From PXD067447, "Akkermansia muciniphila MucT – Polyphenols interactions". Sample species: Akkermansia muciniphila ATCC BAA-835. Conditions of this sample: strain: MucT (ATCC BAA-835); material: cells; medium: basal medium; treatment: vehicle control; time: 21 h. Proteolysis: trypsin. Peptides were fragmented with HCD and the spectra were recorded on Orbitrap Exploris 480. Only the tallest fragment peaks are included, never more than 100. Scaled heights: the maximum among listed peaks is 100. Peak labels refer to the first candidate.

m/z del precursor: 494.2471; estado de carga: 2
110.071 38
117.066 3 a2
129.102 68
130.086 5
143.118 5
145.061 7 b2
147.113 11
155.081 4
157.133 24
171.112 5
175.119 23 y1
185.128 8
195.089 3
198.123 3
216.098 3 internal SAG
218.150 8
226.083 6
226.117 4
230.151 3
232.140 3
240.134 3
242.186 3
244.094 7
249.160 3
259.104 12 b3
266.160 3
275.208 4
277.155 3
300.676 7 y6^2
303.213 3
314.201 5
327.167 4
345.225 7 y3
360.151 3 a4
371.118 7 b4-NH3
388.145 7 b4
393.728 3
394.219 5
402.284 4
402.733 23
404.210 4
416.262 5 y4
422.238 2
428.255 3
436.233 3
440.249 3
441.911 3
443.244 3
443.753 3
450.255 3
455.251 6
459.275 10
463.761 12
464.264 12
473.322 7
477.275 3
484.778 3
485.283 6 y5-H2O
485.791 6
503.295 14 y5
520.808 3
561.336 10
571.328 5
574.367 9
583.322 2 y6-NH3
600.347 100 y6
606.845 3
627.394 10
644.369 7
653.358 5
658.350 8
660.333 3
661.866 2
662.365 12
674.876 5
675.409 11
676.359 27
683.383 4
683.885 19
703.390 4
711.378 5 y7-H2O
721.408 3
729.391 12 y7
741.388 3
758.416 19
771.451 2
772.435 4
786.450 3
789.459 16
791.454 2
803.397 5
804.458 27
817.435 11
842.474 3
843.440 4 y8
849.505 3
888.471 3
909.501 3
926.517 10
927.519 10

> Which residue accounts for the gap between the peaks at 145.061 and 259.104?
Difference 114.043, in line with asparagine (N) (residue mass 114.043).

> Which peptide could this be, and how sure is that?
SGNEPSAGIR
Confidence in the match: 99%

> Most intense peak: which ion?
m/z 600.347 is y6: the last 6 residues (PSAGIR), charge 1+.

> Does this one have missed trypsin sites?
Missed cleavages: none.

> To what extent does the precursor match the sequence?
Calc. m/z 494.2463, error +1.5 ppm.